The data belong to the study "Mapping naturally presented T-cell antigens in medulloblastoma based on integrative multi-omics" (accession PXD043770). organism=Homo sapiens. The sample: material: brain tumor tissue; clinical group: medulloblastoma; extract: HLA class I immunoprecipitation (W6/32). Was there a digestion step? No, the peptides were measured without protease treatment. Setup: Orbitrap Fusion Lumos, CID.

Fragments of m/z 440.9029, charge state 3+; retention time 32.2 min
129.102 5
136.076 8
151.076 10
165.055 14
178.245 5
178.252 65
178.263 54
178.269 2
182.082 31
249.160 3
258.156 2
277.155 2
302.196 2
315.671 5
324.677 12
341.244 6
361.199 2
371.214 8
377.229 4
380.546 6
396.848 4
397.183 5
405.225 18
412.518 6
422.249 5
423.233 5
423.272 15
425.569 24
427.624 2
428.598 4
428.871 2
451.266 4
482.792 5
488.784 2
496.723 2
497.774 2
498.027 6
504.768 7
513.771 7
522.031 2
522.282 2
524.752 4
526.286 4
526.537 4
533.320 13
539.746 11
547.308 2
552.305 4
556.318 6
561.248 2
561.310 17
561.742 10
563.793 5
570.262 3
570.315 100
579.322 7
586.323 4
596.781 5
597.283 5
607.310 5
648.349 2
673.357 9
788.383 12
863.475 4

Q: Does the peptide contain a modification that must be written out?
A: No reportable modification.

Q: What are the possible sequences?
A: RTFKDSKYLY
Confidence in the match: 0.99
Competing matches: -

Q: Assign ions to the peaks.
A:
ion	m/z
imm. Y	136.076
y(1)	182.082
b(2)	258.156
y(2)-18	277.155
b(5)-18^2	315.671
b(5)^2	324.677
a(3)	377.229
b(3)	405.225
b(7)-18^2	423.233
b(8)-18^2	504.768
b(8)^2	513.771
b(4)	533.320
b(9)-18^2	561.310
b(9)^2	570.315
y(4)	586.323
b(5)	648.349
y(5)	673.357
y(6)	788.383
b(7)	863.475

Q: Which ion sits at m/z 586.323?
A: m/z 586.323, ion y(4), the last 4 residues (KYLY), charge 1+.